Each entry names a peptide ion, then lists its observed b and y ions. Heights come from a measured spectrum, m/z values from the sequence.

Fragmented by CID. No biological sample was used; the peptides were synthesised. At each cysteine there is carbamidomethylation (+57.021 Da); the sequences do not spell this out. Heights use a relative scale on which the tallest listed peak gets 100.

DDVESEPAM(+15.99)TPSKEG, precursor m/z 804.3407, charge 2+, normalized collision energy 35
330.130	5	b3
459.172	12	b4
467.221	4	y9^2
517.262	38	y5
531.742	2	y10^2
546.204	5	b5
575.258	7	y11^2
618.309	29	y6
639.780	20	y12^2
675.247	52	b6
689.314	20	y13^2
702.303	14	b13^2
746.827	25	y14^2
765.345	9	y7
766.825	34	b14^2
772.300	43	b7
933.435	100	y9
990.372	30	b9
1062.477	14	y10
1091.420	29	b10
1149.509	29	y11
1275.505	4	b12
1278.552	14	y12
1403.599	5	b13

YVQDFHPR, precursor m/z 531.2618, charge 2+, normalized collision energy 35
175.119	5	y1
263.139	20	b2
272.172	50	y2
278.653	1	y4^2
391.198	79	b3
400.196	43	y6^2
409.231	26	y3
449.730	18	y7^2
506.225	16	b4
556.299	37	y4
653.293	7	b5
671.326	48	y5
790.352	45	b6
799.385	100	y6
887.405	1	b7
898.453	2	y7

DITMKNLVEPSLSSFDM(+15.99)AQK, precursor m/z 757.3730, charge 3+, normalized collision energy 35
275.171	2	y2
330.166	2	b3
346.208	4	y3
408.718	2	b7^2
421.689	2	y7^2
458.252	4	b8^2
461.206	1	b4
465.205	3	y8^2
493.244	6	y4
521.747	3	y9^2
522.773	7	b9^2
565.263	3	y10^2
571.300	5	b10^2
589.301	4	b5
608.271	20	y5
613.790	100	y11^2
614.816	16	b11^2
671.358	19	b12^2
678.311	21	y12^2
703.344	4	b6
714.874	16	b13^2
727.845	5	y13^2
816.428	14	b7
831.924	11	b15^2
841.409	3	y15^2
842.371	29	y7
889.438	5	b16^2
905.456	3	y16^2
915.497	31	b8
929.403	47	y8
962.955	11	b17^2
970.976	2	y17^2
998.474	11	b18^2
1021.500	13	y18^2
1042.487	5	y9
1044.539	71	b9
1062.503	57	b19^2
1129.519	3	y10
1226.572	10	y11
1228.624	4	b11
1341.708	2	b12
1355.615	2	y12

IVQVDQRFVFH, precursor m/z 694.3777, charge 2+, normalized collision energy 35
213.160	3	b2
303.145	33	y2
341.218	17	b3
402.214	4	y3
417.224	4	y6^2
420.240	2	b7^2
440.287	4	b4
493.775	6	b8^2
524.272	2	y8^2
543.309	3	b9^2
549.282	7	y4
555.314	13	b5
588.301	67	y9^2
616.843	3	b10^2
637.836	27	y10^2
683.372	1	b6
705.383	7	y5
833.442	58	y6
839.473	11	b7
948.469	35	y7
986.542	14	b8
1047.537	27	y8
1085.610	95	b9
1175.596	14	y9
1232.679	100	b10

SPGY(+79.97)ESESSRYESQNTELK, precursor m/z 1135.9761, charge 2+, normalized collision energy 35
490.287	2	y4
604.330	2	y5
614.186	4	b5
732.389	2	y6
819.421	11	y7
829.387	2	y14^2
830.260	3	b7
891.336	2	b15^2
893.908	2	y15^2
941.860	1	b16^2
948.463	4	y8
1004.324	3	b9
1006.381	9	b17^2
1015.423	9	y16^2
1043.934	100	y17^2
1062.923	7	b18^2
1092.460	4	y18^2
1111.527	7	y9
1160.426	1	b10
1267.628	2	y10
1323.489	2	b11
1354.660	3	y11
1441.692	8	y12
1452.531	11	b12
1539.563	1	b13
1570.734	1	y13
1657.766	3	y14
1667.622	3	b14
1781.665	2	b15
1786.809	1	y15